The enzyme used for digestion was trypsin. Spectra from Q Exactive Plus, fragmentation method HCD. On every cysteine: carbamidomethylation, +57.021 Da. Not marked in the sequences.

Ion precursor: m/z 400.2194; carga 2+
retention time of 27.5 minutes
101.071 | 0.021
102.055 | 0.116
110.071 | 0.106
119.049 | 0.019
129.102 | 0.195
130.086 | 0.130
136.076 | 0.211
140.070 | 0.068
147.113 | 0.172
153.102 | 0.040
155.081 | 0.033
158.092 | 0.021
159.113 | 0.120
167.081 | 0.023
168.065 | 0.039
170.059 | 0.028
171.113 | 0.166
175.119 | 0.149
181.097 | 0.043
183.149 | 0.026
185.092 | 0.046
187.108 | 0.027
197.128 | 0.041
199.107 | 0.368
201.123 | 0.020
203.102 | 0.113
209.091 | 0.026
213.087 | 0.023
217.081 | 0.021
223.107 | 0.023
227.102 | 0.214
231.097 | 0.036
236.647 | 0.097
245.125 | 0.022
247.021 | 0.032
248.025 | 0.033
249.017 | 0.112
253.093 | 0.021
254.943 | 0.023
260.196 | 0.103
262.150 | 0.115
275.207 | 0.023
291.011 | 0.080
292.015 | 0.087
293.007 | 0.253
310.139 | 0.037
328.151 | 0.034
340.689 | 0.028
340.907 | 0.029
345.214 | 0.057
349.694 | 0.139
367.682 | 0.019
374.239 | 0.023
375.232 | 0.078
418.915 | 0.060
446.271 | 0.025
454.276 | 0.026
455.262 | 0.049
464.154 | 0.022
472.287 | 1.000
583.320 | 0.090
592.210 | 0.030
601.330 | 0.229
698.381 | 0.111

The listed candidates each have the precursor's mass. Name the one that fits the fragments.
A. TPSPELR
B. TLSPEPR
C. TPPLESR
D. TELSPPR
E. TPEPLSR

Option: E; peptide: TPEPLSR. Matching b and y ions: 5 for A, 3 for B, 6 for C, 4 for D and 10 for E.

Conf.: 99%
Peak identities: y4 472.29; b2 199.11; y5 601.33; int PE 227.10; a2 171.11; y1 175.12; y6 2+ 349.69; immonium E 102.06; y2 262.15; y6 698.38; y4 2+ 236.65; y5-H2O 583.32; y3 375.23; y4-NH3 455.26; b2-H2O 181.10; b3-H2O 310.14; b3 328.15; y6-H2O 2+ 340.69; y4-H2O 454.28; int PE-H2O 209.09; y2-NH3 245.13; y1-NH3 158.09; int LS 201.12